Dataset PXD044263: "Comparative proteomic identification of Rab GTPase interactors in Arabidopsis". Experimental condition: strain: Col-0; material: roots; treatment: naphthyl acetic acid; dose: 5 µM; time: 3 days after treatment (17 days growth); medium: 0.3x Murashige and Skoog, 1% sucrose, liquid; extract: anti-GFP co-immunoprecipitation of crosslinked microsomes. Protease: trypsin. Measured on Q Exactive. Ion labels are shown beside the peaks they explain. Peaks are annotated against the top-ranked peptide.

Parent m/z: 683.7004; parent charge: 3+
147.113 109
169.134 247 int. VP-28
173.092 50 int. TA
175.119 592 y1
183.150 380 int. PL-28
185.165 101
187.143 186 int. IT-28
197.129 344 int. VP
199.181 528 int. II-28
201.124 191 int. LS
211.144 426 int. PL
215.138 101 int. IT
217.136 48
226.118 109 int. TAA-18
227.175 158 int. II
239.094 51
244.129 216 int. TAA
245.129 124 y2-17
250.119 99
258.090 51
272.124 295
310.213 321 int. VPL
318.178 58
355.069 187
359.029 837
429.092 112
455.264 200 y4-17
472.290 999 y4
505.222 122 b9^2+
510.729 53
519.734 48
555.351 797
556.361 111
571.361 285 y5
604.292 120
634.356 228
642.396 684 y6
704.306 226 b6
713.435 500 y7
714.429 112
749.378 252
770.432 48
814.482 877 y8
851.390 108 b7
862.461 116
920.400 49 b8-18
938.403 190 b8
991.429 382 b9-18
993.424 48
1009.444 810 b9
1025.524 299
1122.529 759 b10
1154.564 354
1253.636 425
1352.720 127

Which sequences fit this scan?
(pyro)-QQVNNHFSAIITAAVPLSR
Estimated probability: 99%

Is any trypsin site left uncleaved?
Zero.

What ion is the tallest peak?
Assignment for m/z 472.290: y4, i.e. the last 4 residues (PLSR), charge 1+.

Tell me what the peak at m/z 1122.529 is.
The ion b10 accounts for m/z 1122.529: the first 10 residues (QQVNNHFSAI), charge 1+.